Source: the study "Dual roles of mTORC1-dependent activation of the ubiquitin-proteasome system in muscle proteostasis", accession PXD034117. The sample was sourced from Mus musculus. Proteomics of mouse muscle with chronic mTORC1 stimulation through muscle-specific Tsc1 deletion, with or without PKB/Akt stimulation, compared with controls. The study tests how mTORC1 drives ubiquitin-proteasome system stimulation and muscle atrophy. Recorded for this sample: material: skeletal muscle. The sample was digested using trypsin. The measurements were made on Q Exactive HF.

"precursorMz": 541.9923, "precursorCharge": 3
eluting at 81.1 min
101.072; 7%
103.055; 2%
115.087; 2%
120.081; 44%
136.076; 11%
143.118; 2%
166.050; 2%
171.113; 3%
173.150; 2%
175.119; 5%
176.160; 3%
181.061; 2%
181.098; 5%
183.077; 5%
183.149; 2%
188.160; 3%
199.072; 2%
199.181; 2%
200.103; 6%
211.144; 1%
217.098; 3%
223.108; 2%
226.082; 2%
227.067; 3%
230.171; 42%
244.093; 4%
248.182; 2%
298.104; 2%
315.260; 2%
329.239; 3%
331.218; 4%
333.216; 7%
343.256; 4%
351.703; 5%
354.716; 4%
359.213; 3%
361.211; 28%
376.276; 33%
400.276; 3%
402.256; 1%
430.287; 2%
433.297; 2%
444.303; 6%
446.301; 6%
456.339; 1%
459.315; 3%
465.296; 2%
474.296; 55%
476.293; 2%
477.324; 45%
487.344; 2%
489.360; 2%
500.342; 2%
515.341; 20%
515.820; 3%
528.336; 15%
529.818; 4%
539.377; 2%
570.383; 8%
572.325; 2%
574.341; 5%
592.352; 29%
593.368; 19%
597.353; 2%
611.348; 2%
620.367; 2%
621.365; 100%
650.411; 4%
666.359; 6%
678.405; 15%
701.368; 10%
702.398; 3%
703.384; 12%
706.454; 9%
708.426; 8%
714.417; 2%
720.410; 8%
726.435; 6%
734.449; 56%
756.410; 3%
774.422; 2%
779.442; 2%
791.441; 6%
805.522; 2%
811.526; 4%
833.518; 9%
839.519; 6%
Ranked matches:
1. (+229.16)-MLFLVAQDTK(+229.16): 99%
Matched intensity: 70%
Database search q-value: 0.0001
Order taken from the database: none
Labelled peaks: 101.072 = imm Q, 120.081 = imm F, 143.118 = internal VA-CO, 171.113 = internal VA, 200.103 = internal AQ, 230.171 = cleaved tag, 244.093 = internal QD, 333.216 = a1, 351.703 = y4-H2O^2, 361.211 = b1, 376.276 = y1, 446.301 = a2, 459.315 = y2-H2O, 474.296 = b2, 477.324 = y2, 574.341 = y3-H2O, 592.352 = y3, 593.368 = a3, 621.365 = b3, 702.398 = y4-H2O, 703.384 = y4-NH3, 706.454 = a4, 720.410 = y4, 734.449 = b4, 774.422 = y5-NH3, 791.441 = y5, 805.522 = a5, 833.518 = b5